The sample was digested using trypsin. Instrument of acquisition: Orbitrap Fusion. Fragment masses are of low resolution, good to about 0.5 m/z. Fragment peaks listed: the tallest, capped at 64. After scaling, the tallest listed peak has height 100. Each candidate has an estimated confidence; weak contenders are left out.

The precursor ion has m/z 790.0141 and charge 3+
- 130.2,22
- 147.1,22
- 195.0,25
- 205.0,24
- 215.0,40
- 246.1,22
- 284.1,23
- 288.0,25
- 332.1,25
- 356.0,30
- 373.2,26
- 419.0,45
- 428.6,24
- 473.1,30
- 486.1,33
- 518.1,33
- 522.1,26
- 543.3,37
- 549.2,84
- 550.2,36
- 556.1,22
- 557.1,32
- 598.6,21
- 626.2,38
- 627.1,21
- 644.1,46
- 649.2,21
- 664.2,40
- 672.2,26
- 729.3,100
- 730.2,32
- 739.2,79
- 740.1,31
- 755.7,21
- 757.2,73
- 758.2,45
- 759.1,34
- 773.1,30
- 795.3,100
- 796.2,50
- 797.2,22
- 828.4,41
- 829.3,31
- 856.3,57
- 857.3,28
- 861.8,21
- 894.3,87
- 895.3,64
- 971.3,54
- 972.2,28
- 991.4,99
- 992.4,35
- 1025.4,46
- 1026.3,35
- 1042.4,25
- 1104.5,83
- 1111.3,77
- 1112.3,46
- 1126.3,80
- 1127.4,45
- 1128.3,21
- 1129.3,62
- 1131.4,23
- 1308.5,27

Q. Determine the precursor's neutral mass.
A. 2367.020 Da, where the mass equals 3 times (m/z − 1.00728).

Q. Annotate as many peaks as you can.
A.
y1 147.1
b2 195.0
y2 246.1
b8++ 428.6
b9++ 486.1
b10++ 522.1
y5 549.2
y5 isotope 550.2
b11-H2O++ 556.1
b5 557.1
b6-H2O 626.2
b6 644.1
y6 664.2
b13++ 672.2
b7-H2O 739.2
b7-H2O isotope 740.1
b7 757.2
b7 isotope 758.2
y7 795.3
y7 isotope 796.2
b8 856.3
b8 isotope 857.3
y8 894.3
y8 isotope 895.3
b9 971.3
b9 isotope 972.2
y9 1025.4
y9 isotope 1026.3
b10 1042.4
b21++ 1111.3
y10 1126.3
y10 isotope 1127.4
b11 1129.3
y12-H2O 1308.5

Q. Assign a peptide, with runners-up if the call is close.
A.
* GHDC[+57.0215]SSIVDASLTMVMDGDMVK (confident, 99%)

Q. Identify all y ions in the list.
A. y1, y2, y5, y6, y7, y8, y9 and y10.

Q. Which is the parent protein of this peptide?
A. Glyceraldehyde-3-phosphate dehydrogenase (Tery_4030, Q10XH6), residues 290 to 311.

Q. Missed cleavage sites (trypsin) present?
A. No, none.